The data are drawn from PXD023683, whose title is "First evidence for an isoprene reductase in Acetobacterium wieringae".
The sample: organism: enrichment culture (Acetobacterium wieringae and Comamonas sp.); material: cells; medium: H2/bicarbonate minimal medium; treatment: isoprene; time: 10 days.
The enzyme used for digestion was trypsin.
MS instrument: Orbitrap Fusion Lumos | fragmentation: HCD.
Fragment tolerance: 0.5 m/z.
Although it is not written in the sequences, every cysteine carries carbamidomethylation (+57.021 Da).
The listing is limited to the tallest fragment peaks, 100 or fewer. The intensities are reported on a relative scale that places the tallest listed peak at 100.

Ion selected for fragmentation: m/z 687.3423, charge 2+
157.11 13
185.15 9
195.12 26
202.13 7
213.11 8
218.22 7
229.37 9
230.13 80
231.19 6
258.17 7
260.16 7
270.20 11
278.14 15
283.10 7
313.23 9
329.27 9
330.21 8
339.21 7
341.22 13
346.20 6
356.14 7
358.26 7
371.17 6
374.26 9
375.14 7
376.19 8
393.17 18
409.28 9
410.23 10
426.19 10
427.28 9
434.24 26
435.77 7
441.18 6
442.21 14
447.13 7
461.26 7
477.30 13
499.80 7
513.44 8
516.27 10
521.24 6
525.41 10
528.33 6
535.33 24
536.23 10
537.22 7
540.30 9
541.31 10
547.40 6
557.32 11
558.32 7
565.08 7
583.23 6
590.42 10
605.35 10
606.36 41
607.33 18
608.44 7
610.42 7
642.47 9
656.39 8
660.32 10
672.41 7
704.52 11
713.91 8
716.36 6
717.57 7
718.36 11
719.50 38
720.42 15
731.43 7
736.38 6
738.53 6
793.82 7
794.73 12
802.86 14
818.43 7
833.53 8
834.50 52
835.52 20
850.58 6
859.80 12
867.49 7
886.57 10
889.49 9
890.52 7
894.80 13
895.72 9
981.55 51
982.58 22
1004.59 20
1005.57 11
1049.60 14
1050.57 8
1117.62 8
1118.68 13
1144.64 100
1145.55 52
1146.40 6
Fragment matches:
mz,ion
278.14,y2
434.24,y4
535.33,y5
606.36,y6
719.50,y7
834.50,y8
981.55,y9
1144.64,y10
230.13,b2
393.17,b3
540.30,b4
260.16,y2-H2O
213.11,b2-NH3
376.19,b3-NH3
202.13,a2
536.23,y5 isotope
607.33,y6 isotope
720.42,y7 isotope
835.52,y8 isotope
982.58,y9 isotope
1145.55,y10 isotope
Ranked matches:
1. TQYFDLATGVMK [near certain]
Chemical formula: C62H96N14O19S
Precursor mass error: +0.3 ppm
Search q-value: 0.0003
Neutral mass: 1372.670 Da
Order taken from the database: T1-Q2, G9-V10, M11-K12